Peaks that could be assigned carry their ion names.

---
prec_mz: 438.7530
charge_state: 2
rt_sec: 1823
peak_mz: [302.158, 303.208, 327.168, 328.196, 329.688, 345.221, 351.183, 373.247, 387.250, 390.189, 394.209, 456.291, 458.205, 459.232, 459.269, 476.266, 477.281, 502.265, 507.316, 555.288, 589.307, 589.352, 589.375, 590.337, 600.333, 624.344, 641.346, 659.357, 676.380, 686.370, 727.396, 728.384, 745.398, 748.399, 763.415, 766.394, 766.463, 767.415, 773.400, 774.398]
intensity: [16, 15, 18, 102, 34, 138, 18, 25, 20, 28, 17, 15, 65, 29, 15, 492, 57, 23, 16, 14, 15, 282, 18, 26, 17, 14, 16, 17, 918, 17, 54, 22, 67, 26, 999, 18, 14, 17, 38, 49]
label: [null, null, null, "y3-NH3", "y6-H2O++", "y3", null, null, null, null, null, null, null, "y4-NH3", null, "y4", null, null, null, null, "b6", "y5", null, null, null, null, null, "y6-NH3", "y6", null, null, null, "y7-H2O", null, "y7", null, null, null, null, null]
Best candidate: LSSLMGIR (0.99)
Elemental formula: C37H69N11O11S
Explained intensity: 81%
Protein match: Transketolase (tkt, Q57BF3)
Protein positions: 445-452
Taxon: Brucella abortus
Measured neutral mass: 875.491 Da
Residues whose order the peaks leave open: I7-R8

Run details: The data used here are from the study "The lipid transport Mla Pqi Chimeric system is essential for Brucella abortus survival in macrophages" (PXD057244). The biological material was derived from Brucella abortus. The sample: material: cell lysate; extract: Strep-tag affinity pull-down of MpcA (MagStrep XT beads). The proteins underwent trypsin digestion. Which instrument? timsTOF Pro.